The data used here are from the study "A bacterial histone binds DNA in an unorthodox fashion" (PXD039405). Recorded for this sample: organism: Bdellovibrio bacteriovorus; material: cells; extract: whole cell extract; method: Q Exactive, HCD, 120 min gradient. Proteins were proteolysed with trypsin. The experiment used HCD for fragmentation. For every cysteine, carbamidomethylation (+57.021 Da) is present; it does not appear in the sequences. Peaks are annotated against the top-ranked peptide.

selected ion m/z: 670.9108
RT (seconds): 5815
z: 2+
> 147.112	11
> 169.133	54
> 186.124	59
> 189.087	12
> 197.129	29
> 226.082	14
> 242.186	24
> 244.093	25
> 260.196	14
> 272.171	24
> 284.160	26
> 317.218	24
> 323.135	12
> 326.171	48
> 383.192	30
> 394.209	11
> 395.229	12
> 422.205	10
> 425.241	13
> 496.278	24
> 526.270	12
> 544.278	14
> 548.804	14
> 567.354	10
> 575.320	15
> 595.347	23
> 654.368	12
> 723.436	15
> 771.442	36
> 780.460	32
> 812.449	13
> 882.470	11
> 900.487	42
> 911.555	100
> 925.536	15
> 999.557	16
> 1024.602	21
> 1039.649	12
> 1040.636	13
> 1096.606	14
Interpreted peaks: 260.196: y2; 317.218: y3; 911.555: y9; 1039.649: y10; 189.087: b2; 812.449: b8; 925.536: b9; 1024.602: b10; 242.186: y2-H2O; 284.160: b3-H2O; 383.192: internal PGLD; 496.278: internal PGLDL; 595.347: internal PGLDLV
Peptide candidates:
  STLKPGLDLVGKI: 99%
Formula: C61H109N15O18
Precursor mass error: -0.3 ppm
Observed mass: 1339.807 Da
Order not fixed by the main ion series: S1-T2, P5-D8, K12-I13
Looks chimeric with: ENPVEVPPSLMK [z=2] - 147.112: y1; 244.093: b2; 575.320: y5; 771.442: y7; 900.487: y8; 999.557: y9; 1096.606: y10